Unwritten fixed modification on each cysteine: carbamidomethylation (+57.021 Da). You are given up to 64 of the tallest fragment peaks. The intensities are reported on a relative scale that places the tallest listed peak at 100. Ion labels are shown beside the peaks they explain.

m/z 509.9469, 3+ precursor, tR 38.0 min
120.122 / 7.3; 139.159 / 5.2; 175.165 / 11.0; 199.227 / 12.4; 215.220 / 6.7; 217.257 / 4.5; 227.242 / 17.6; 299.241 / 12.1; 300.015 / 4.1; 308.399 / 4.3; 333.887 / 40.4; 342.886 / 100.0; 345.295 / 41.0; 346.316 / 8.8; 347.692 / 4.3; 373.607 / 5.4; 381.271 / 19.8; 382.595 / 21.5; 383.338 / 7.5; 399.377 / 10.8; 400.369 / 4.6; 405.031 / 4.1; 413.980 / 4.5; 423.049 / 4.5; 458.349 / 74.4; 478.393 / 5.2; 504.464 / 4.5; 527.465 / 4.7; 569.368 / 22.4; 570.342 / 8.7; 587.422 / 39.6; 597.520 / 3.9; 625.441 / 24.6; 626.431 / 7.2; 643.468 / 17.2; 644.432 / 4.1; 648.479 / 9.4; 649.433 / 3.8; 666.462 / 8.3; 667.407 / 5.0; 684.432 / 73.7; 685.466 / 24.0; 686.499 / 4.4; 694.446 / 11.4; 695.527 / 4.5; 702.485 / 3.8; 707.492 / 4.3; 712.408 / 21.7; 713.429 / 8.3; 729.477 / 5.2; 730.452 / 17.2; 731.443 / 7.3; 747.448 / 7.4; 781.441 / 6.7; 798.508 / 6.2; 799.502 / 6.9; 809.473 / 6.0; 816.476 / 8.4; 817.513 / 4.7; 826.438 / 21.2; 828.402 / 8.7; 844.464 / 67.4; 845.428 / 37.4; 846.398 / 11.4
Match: ELRPFSNPELGLR - low
Neutral mass: 1526.819 Da

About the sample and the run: Sample conditions: run type: standard. Spectra were acquired by HCD fragmentation. Sample: chemically synthesised peptides.